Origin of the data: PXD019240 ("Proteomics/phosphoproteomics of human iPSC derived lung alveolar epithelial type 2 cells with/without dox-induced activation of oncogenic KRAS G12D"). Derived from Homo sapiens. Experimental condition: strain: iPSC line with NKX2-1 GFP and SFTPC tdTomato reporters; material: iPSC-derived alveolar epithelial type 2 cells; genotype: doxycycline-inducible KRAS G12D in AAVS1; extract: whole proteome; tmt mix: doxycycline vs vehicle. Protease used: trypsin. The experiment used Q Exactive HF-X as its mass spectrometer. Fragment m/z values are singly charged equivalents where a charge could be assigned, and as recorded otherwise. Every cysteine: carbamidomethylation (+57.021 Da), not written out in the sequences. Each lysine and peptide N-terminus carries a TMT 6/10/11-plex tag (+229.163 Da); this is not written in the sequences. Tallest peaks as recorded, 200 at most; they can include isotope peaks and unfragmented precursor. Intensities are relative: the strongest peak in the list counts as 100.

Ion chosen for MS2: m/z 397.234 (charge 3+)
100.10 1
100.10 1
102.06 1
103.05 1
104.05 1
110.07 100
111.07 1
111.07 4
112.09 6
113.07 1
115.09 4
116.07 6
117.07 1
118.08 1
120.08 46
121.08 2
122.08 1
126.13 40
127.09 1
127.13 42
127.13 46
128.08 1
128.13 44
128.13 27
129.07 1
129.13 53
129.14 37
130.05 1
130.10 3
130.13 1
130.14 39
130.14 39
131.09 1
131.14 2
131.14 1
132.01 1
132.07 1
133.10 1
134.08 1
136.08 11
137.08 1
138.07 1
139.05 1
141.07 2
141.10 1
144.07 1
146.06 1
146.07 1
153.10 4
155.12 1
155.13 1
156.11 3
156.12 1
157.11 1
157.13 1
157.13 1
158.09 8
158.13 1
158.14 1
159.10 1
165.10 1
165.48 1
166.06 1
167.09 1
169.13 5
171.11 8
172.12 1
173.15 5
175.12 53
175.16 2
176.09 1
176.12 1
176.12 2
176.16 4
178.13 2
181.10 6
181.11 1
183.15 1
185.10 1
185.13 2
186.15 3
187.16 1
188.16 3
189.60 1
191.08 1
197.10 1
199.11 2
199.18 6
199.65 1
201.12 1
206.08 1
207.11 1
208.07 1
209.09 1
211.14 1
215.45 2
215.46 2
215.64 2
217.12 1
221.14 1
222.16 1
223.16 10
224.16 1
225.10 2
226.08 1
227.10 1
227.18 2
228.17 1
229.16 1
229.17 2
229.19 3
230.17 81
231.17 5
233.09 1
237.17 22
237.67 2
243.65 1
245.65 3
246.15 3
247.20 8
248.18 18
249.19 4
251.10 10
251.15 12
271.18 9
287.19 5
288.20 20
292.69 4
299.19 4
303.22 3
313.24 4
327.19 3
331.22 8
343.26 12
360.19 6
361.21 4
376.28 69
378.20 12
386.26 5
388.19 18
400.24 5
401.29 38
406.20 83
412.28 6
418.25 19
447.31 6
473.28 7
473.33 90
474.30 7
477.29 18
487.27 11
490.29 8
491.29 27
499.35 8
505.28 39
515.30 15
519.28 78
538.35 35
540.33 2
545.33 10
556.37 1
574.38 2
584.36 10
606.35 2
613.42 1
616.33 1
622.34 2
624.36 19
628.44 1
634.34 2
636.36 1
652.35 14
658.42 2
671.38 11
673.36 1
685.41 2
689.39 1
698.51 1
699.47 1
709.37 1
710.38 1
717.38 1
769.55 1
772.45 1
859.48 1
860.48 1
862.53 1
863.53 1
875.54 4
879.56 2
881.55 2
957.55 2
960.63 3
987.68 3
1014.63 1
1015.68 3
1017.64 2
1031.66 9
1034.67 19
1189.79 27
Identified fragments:
y(1) +R	175.12
y(2) +L	288.20
y(3) +L	401.29
y(4) +H	538.35
y(5) +F	685.41
y(6) +S	772.45
y(7) +S	859.48
b(1) +T	331.22
b(2) +S	418.25
b(3) +S	505.28
b(4) +F	652.35
y(1)-H2O	157.11
y(1)-NH3	158.09
y(2)-NH3	271.18
b(2)-H2O	400.24
b(3)-H2O	487.27
b(4)-H2O	634.34
a(1)	303.22
a(3)	477.29
a(4)	624.36
immonium H	110.07
immonium R-NH3	112.09
immonium F	120.08
whole tag	230.17
reporter	126.13
reporter	127.13
reporter	127.13
reporter	128.13
reporter	128.13
reporter	129.13
reporter	129.14
reporter	130.13
reporter	130.14
reporter	130.14
reporter	131.14
reporter	131.14
immonium H isotope	111.07
immonium F isotope	121.08
y(1)-NH3 isotope	159.10
whole tag isotope	231.17
First choice: TSSFHLLR, 99%
PTMs: only the fixed ones | Theoretical neutral mass: 1188.6818 Da | Intensity explained: 52% | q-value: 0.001 | Taxon: Homo sapiens